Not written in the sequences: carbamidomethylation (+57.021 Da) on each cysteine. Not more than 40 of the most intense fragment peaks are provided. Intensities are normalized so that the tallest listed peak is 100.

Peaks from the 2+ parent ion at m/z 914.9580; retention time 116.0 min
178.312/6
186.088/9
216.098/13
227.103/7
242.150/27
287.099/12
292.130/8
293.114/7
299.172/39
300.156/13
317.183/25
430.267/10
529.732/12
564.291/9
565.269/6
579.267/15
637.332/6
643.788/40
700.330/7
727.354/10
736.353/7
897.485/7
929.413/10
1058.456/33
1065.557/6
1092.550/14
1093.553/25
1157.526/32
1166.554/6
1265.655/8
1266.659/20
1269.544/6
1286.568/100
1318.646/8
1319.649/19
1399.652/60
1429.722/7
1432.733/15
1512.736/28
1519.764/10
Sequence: NAGALHYSDEVEIIQGL, very high, 99%
Bonds covered: 9 of 16 | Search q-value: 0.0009 | Protein match: Collagen alpha-1(VI) chain (COL6A1, P12109) | Position in protein: 87-103 | Taxon: Homo sapiens | Observed mass: 1827.901 Da | Residues the ladder does not order: N1-A2, G3-H6, S8-D9, Q15-L17
Fragment ions:
178.312/6 <?>
186.088/9 <b2>
216.098/13 <?>
227.103/7 <?>
242.150/27 <internal-IQ>
287.099/12 <?>
292.130/8 <?>
293.114/7 <?>
299.172/39 <y3-H2O>
300.156/13 <y3-NH3>
317.183/25 <y3>
430.267/10 <y4>
529.732/12 <b10^2>
564.291/9 <b6>
565.269/6 <?>
579.267/15 <b11^2>
637.332/6 <?>
643.788/40 <b12^2>
700.330/7 <b13^2>
727.354/10 <b7>
736.353/7 <?>
897.485/7 <?>
929.413/10 <b9>
1058.456/33 <b10>
1065.557/6 <?>
1092.550/14 <?>
1093.553/25 <?>
1157.526/32 <b11>
1166.554/6 <?>
1265.655/8 <?>
1266.659/20 <?>
1269.544/6 <b12-NH3>
1286.568/100 <b12>
1318.646/8 <?>
1319.649/19 <?>
1399.652/60 <b13>
1429.722/7 <?>
1432.733/15 <?>
1512.736/28 <b14>
1519.764/10 <?>

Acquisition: The sample is from Homo sapiens. Experimental condition: method: Orbitrap Fusion Lumos, chymotrypsin digest, EThcD. The proteins underwent chymotrypsin digestion. Note that fragmentation was by HCD.